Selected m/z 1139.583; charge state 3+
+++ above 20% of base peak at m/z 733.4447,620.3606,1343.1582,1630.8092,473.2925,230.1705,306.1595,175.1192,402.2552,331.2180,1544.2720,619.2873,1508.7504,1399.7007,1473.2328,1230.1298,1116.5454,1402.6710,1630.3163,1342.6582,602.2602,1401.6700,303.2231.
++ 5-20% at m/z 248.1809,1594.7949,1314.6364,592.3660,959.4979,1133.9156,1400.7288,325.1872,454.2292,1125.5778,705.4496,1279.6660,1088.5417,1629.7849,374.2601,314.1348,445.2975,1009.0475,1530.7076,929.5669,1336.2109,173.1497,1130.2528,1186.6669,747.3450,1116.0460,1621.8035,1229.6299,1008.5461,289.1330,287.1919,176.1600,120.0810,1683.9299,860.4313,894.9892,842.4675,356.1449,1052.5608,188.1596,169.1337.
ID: [TMT6plex]-TAAFLPVQEMSINRVESPEEVLQPSEMR
Assignment confidence: confident, 99%
Mods: a TMT 6/10/11-plex tag on the N-terminus
Calculated monoisotopic mass: 3415.7319 Da
Intensity explained: 67%
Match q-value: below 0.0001
Source protein: Small ribosomal subunit protein bS1 (rpsA, P46228)
Observed mass: 3415.727 Da
Residues the ladder does not order: P6-V7, Q8-E9, M10-R14, P18-E19, P24-E26
Ion assignments: 733.44: b5; 620.36: b4; 473.29: b3; 230.17: tag ion; 306.16: y2; 175.12: y1; 402.26: b2; 331.22: b1; 619.29: y5; 1230.13: b20++ isotope; 1116.55: y19++ isotope; 1402.67: y12 isotope; 1342.66: y23++; 602.26: y5-NH3; 1401.67: y12; 303.22: a1; 1314.64: y11; 592.37: a4; 959.50: y8; 1133.92: precursor-NH3+++; 325.19: internal PVQ; 454.23: internal PVQE; 705.45: a5; 1088.54: y9; 1629.78: y14; 374.26: a2; 314.13: internal ESP; 445.30: a3; 1009.05: b16++ isotope; 1530.71: y13; 929.57: b7; 1186.67: b9; 747.35: y6; 1116.05: y19++; 1229.63: b20++; 1008.55: b16++; 289.13: y2-NH3; 120.08: imm F; 860.43: y7; 356.14: internal PEE

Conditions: The sample is from Synechococcus elongatus PCC 7942 = FACHB-805. Experimental condition: strain: PCC 7942; method: TMT labelling, nanoLC-MS/MS Q Exactive HF-X, HCD DDA; mixed conditions: uninduced, 2 h induced, 4 h induced degron system (3 replicates each). For digestion, trypsin was used.